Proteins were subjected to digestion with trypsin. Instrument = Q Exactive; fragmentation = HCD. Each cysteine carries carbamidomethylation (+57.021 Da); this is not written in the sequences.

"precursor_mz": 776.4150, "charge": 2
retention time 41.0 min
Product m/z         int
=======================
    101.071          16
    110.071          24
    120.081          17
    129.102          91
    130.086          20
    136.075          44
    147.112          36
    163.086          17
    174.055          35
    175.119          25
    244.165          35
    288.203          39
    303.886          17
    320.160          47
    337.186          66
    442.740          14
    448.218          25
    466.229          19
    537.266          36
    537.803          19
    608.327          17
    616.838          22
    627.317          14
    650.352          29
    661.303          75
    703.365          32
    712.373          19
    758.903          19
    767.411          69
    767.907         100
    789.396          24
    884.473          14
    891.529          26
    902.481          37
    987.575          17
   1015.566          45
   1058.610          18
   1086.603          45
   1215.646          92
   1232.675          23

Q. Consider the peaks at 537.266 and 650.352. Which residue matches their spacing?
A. The interval measures 113.086 and matches leucine or isoleucine (L/I), residue mass 113.084.

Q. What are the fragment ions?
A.
147.11 y1 +K
337.19 y2 +W(kyn)
466.23 y3 +E
537.27 y4 +A
650.35 y5 +L
891.53 y7 +KI
661.30 b5
789.40 b6 +K
902.48 b7 +I
1015.57 b8 +L
1086.60 b9 +A
1215.65 b10 +E
608.33 b10(2+)
703.37 b11(2+) +W(kyn)
129.10 y1-H2O
130.09 y1-NH3
320.16 y2-NH3
448.22 y3-H2O
884.47 b7-H2O
442.74 b7-H2O(2+)
101.07 a1
987.58 a8
1058.61 a9
767.41 p-H2O(2+)
767.91 p-NH3(2+)
120.08 immonium F

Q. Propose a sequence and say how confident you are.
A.
- QRNFDKILAEW(kyn)K - 90%

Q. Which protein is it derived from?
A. Myosin-2 (MYH2, Q9UKX2), residues 1452 to 1463; number of other genes with the same peptide: 3.

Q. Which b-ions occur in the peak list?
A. b5, b6, b7, b8, b9, b10 and b11.